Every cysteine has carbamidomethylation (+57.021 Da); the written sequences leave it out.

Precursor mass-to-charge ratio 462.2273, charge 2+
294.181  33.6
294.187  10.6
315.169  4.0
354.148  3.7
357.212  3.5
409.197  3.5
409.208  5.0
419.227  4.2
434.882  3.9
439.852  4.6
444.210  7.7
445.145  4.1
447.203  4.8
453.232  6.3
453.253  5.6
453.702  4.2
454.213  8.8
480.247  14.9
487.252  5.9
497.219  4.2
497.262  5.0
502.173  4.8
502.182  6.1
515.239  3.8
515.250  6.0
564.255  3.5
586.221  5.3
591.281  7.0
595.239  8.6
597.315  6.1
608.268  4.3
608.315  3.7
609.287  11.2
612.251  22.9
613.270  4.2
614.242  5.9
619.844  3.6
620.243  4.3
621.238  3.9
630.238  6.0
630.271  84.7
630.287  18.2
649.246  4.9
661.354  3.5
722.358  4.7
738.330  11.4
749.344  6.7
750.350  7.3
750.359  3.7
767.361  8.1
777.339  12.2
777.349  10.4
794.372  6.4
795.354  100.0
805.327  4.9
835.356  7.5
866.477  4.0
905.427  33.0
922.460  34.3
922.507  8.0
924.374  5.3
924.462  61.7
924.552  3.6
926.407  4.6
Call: KGEEADFK
Match confidence: high
Monoisotopic mass: 922.4396 Da
Share of listed intensity explained: 43%
Bonds covered: 7 of 7
Organism: Chryseobacterium nematophagum
Precursor neutral mass: 922.440 Da
Residues whose order the peaks leave open: none
Peak assignments: 294.181 is y2, 409.208 is y3, 480.247 is y4, 609.287 is y5, 738.330 is y6, 795.354 is y7, 315.169 is b3, 444.210 is b4, 515.250 is b5, 630.271 is b6, 777.339 is b7, 591.281 is y5-H2O, 487.252 is a5, 749.344 is a7

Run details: The sample was prepared from Chryseobacterium nematophagum. Sample conditions: material: culture supernatant (secreted proteins); time: overnight culture; extract: TCA precipitation. The peptides come from proteins digested with trypsin. MS used: timsTOF HT.